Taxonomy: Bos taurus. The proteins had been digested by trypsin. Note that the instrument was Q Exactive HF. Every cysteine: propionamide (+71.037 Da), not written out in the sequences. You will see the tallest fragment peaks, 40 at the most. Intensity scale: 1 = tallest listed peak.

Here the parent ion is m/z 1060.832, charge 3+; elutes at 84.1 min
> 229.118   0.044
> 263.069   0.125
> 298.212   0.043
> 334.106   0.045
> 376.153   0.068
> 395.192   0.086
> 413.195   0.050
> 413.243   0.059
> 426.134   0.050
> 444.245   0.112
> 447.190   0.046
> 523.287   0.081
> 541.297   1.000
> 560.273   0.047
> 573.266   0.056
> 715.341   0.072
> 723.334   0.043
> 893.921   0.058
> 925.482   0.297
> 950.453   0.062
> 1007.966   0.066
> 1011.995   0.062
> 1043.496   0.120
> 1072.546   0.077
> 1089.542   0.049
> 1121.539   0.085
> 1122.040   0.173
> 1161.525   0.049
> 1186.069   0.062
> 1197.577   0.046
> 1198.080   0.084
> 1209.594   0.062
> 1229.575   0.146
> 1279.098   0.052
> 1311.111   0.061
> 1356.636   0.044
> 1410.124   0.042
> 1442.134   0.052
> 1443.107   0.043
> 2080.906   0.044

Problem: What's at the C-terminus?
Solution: K, lysine.

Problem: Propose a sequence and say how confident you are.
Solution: ALIDM[Oxidation]YSEGVADLGEMIM[Oxidation]HFPLCPPAEK [0.90]; alternatively ALIDM[Oxidation]YSEGVADLGEM[Oxidation]IMHFPLCPPAEK [0.05]
The peaks do not settle the modification site.

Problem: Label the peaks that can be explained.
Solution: 444.245 -> y4, 541.297 -> y5, 715.341 -> y6, 925.482 -> y8, 1072.546 -> y9, 1209.594 -> y10, 1356.636 -> y11, 893.921 -> y15^2, 950.453 -> y16^2, 1007.966 -> y17^2, 1043.496 -> y18^2, 1121.539 -> y20^2, 1186.069 -> y21^2, 1229.575 -> y22^2, 1311.111 -> y23^2, 1442.134 -> y25^2, 298.212 -> b3, 413.243 -> b4, 560.273 -> b5, 723.334 -> b6, 523.287 -> y5-H2O, 1089.542 -> y20-CH4SO^2, 1197.577 -> y22-CH4SO^2, 1279.098 -> y23-CH4SO^2, 229.118 -> ID internal, 263.069 -> DM[Oxidation] internal, 376.153 -> IDM[Oxidation] internal, 395.192 -> PPAE internal, 426.134 -> DM[Oxidation]Y internal, 1122.040 -> y20^2 iso1, 1198.080 -> y22-CH4SO^2 iso1

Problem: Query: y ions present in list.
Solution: y4, y5, y6, y8, y9, y10, y11, y15, y16, y17, y18, y20, y21, y22, y23 and y25.

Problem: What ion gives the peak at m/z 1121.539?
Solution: m/z 1121.539, ion y20^2, the last 20 residues (GVADLGEMIMHFPLCPPAEK), charge 2+.

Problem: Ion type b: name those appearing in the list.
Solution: b3, b4, b5 and b6.

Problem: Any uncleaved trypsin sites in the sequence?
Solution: There are none.